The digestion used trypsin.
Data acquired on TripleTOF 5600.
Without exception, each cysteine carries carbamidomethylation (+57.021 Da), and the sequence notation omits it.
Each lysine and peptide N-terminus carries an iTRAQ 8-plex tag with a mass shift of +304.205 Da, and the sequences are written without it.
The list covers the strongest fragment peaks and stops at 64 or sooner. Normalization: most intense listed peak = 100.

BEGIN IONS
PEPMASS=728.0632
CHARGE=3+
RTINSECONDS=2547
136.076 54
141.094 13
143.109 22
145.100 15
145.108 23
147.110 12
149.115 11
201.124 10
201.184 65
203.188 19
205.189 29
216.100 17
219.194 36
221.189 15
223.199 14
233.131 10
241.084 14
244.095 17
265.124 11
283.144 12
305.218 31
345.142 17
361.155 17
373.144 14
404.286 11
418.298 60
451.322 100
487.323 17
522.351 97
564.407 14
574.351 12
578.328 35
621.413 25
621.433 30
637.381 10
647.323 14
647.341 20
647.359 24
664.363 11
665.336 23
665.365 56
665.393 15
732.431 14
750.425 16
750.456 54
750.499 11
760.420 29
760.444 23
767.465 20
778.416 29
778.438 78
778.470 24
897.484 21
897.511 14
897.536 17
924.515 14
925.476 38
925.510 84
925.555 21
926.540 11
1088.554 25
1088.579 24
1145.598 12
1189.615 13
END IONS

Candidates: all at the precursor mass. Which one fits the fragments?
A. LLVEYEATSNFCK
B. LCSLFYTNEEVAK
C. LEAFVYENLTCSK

B

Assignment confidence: 99%
Fragment matches:
m/z 451.322: y1
m/z 522.351: y2
m/z 621.433: y3
m/z 750.456: y4
m/z 418.298: b1
m/z 578.328: b2
m/z 665.365: b3
m/z 778.438: b4
m/z 925.510: b5
m/z 1088.579: b6
m/z 1189.615: b7
m/z 647.341: b3-H2O
m/z 760.444: b4-H2O
m/z 201.124: int(SL)
m/z 216.100: int(TN)
m/z 244.095: int(NE)
m/z 345.142: int(TNE)
m/z 361.155: int(CSL)
m/z 136.076: Y immonium